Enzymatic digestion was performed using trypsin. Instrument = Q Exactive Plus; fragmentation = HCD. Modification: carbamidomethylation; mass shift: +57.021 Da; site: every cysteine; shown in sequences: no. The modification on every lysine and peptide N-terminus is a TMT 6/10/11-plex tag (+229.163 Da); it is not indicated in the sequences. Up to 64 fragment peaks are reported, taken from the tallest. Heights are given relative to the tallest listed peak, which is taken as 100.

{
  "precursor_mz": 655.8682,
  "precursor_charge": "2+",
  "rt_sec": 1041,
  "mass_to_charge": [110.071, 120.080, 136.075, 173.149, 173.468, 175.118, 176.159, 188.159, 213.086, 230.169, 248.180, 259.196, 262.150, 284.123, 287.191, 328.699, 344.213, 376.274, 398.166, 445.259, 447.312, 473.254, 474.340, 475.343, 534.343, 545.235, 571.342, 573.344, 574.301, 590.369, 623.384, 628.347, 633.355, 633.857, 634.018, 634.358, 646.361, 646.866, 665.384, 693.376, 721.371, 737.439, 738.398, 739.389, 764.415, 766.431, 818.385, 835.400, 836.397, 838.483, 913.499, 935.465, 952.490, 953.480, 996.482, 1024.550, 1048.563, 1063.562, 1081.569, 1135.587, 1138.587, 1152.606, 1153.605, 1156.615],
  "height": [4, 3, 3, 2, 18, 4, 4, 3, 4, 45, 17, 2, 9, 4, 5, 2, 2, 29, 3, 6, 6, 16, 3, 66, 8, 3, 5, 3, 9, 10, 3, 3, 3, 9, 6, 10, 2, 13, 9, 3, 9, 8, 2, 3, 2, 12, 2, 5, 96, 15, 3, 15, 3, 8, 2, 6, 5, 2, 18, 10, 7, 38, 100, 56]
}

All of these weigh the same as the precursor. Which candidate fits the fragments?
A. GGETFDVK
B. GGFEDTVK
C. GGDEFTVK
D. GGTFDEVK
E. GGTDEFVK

It's A: GGETFDVK.

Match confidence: 99%
Fragment ions:
120.08	imm F
230.17	cleaved tag
259.20	a1
287.19	b1
344.21	b2
376.27	y1
445.26	a3
473.25	b3
475.34	y2
573.34	y3-NH3
574.30	b4
590.37	y3
646.87	parent-H2O++
693.38	a5
721.37	b5
737.44	y4
818.39	b6-H2O
836.40	b6
838.48	y5
935.47	b7
1024.55	y7